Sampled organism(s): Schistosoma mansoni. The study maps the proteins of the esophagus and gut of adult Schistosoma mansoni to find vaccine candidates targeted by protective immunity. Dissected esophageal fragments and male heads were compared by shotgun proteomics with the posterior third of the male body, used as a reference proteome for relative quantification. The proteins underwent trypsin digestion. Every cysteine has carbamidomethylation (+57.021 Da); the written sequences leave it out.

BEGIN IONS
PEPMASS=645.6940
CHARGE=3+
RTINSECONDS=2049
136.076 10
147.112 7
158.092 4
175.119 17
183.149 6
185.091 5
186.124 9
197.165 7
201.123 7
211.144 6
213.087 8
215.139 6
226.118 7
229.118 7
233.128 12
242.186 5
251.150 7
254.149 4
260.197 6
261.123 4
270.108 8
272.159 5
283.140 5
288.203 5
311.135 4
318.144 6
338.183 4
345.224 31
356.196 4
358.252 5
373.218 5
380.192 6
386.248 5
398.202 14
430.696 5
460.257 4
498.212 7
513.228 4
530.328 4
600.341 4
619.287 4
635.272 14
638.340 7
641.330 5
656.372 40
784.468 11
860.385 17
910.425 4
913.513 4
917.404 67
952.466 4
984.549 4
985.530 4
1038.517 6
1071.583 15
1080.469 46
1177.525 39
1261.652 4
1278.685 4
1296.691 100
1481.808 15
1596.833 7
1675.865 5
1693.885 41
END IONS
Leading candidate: KIPDGKPQSAEKPVDIGR - confident, 98%
Mods: none; Molecular formula: C84H143N25O27; Calculated mass: 1934.0585 Da; Precursor error: +0.8 ppm; Explained intensity: 52%; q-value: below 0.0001; Species: Schistosoma mansoni; Observed mass: 1934.060 Da
Matched peaks: y1-NH3 (158.092) | y1 (175.119) | internal IP-CO (183.149) | internal PD-CO (185.091) | internal GK (186.124) | internal DI-CO (201.123) | internal IP (211.144) | internal PD (213.087) | internal PQ (226.118) | internal DI (229.118) | b2 (242.186) | internal PDG (270.108) | y3 (345.224) | internal PDGK (398.202) | y4 (460.257) | internal PQSAE (513.228) | y6 (656.372) | y7 (784.468) | y8 (913.513) | y9 (984.549) | y10 (1071.583) | y12-H2O (1278.685) | y12 (1296.691) | y14 (1481.808) | y15 (1596.833) | y16-H2O (1675.865) | y16 (1693.885)